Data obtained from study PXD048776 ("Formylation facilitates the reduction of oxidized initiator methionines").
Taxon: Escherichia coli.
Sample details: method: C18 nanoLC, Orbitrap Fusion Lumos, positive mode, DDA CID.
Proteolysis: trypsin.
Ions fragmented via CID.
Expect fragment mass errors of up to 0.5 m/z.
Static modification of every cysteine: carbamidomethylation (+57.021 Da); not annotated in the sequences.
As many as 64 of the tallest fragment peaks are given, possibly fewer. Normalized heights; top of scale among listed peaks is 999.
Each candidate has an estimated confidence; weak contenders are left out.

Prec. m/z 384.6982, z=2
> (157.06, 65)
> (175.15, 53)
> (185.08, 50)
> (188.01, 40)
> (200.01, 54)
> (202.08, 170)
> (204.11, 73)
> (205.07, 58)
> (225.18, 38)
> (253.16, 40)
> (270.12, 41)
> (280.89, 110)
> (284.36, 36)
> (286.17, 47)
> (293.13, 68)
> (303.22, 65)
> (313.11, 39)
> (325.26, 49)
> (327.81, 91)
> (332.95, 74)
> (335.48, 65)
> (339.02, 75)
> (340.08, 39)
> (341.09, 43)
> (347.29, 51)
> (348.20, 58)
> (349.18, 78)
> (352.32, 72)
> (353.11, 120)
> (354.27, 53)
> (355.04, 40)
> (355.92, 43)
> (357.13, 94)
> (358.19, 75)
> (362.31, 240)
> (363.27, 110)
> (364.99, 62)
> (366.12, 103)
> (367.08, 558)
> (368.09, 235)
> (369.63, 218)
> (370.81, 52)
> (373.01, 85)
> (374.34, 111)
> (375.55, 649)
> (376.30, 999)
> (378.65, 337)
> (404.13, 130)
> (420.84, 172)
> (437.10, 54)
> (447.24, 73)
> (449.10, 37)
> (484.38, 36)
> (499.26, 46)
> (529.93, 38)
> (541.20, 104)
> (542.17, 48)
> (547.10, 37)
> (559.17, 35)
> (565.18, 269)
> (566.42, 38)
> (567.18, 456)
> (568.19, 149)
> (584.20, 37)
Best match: SNYTVGK
How sure: 95%
Monoisotopic mass: 767.3814 Da; Precursor mass error: +0.6 ppm; Matched intensity: 27%; Cleavages seen: 4 of 6; From protein: L-asparaginase 2 (ansB, P00805); Protein positions: 45-51; Organism: Escherichia coli
Peak identities: 375.55 parent-H2O++ | 567.18 y5 | 565.18 b5 | 202.08 b2 | 568.19 y5 iso1 | 404.13 y4 | 204.11 y2 | 303.22 y3 | 364.99 b3 | 449.10 b4-NH3